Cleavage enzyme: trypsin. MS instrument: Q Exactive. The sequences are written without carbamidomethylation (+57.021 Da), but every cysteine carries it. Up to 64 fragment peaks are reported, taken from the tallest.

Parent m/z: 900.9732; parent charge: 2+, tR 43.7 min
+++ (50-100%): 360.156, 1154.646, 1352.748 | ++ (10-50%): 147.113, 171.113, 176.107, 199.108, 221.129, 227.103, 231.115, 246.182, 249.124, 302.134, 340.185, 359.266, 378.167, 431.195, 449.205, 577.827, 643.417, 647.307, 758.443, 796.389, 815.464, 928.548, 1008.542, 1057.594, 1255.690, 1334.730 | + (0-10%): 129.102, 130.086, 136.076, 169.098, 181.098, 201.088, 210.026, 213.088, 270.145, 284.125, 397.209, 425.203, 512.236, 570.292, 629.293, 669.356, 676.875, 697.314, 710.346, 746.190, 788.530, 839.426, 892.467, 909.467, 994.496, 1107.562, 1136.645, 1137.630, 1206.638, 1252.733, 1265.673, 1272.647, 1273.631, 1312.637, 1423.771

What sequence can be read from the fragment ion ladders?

Precursor m/z = 900.9732, charge = 2+, neutral mass = 1799.932 Da.

y ladder, starting at 19.018 for water plus a proton, read from the C-terminus:
y1 147.113: +128.095 = K
y2 246.182: +99.069 = V
y3 359.266: +113.084 = L/I
y(n) 643.417: +284.151 = a gap consistent with Q + R
y(n) 758.443: +115.026 = D
y(n) 815.464: +57.021 = G
y(n) 928.548: +113.084 = L/I
y(n) 1057.594: +129.046 = E
y(n) 1154.646: +97.052 = P
y(n) 1255.690: +101.044 = T
y(n) 1352.748: +97.058 = P
Beyond the last y ion, up to the whole peptide (MH+): 448.19 = unidentified residues

Start at 1.007 (a proton) and follow the b series from the N-terminus:
b2 249.124: +248.117 = a gap consistent with F + T
b3 378.167: +129.043 = E
b4 449.205: +71.038 = A
b6 647.307: +198.102 = a gap consistent with P + T

That gives <248.117>EAPTPELGD<284.151>LVK; these steps do not settle the rest. Any L could be I.

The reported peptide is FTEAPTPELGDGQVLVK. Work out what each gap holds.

Gap 248.117 -> FT (248.116)
Gap 284.151 -> GQV (284.148)
The peptide's calculated mass is 1799.931 Da.

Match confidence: 0.99
Fragment matches:
| m/z | ion |
|---|---|
| 129.10 | y1-18 |
| 130.09 | y1-17 |
| 147.11 | y1 |
| 169.10 | int. AP |
| 171.11 | int. LG |
| 181.10 | int. PT-18 |
| 199.11 | int. PT |
| 201.09 | int. EA |
| 221.13 | a2 |
| 227.10 | int. PE |
| 231.12 | b2-18 |
| 246.18 | y2 |
| 249.12 | b2 |
| 270.15 | int. APT |
| 284.13 | int. TEA-18 |
| 302.13 | int. TEA |
| 340.19 | int. PEL |
| 359.27 | y3 |
| 360.16 | b3-18 |
| 378.17 | b3 |
| 397.21 | int. PELG |
| 425.20 | int. PTPE |
| 431.20 | b4-18 |
| 449.21 | b4 |
| 512.24 | int. PELGD |
| 577.83 | y11(2+) |
| 629.29 | b6-18 |
| 643.42 | y6 |
| 647.31 | b6 |
| 676.88 | y13(2+) |
| 758.44 | y7 |
| 815.46 | y8 |
| 892.47 | prec-17(2+) |
| 928.55 | y9 |
| 1057.59 | y10 |
| 1136.65 | y11-18 |
| 1154.65 | y11 |
| 1255.69 | y12 |
| 1334.73 | y13-18 |
| 1352.75 | y13 |